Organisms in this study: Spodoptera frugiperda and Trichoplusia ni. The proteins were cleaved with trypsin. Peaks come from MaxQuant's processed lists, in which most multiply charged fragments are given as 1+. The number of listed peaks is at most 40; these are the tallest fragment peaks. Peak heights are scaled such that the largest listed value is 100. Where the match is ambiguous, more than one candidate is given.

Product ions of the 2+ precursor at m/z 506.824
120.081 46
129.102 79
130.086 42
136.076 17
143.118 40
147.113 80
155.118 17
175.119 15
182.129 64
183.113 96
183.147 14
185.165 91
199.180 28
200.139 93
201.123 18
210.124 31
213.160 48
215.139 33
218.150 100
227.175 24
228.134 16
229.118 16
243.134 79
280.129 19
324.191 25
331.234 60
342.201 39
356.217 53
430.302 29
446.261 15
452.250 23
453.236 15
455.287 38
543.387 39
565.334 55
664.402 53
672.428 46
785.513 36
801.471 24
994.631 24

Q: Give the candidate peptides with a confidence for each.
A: QVLELVIAK
Match confidence: 99%

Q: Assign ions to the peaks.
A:
218.150 → y2
200.139 → a2
185.165 → int VL-CO
147.113 → y1
243.134 → int LE
129.102 → y1-H2O
331.234 → y3
565.334 → b5-H2O
664.402 → b6-H2O
356.217 → int LEL
213.160 → int VL
672.428 → y6
130.086 → y1-NH3
543.387 → y5
342.201 → int VLE
455.287 → int VLEL
785.513 → y7
215.139 → int LE-CO
210.124 → b2-H2O
430.302 → y4
324.191 → b3-NH3
452.250 → b4-H2O
201.123 → y2-NH3
228.134 → b2
453.236 → b4-NH3

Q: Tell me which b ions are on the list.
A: b2.

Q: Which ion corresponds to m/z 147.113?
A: The peak at m/z 147.113 is assigned to y1, which represents the last residue (K), charge 1+.

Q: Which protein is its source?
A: Adapter molecule Crk (LOC118280697, A0A9R0DJG1, Spodoptera frugiperda), residues 128 to 136; the same sequence is also encoded elsewhere (other genes: 1).

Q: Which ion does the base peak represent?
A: m/z 218.150 is y2: the last 2 residues (AK), charge 1+.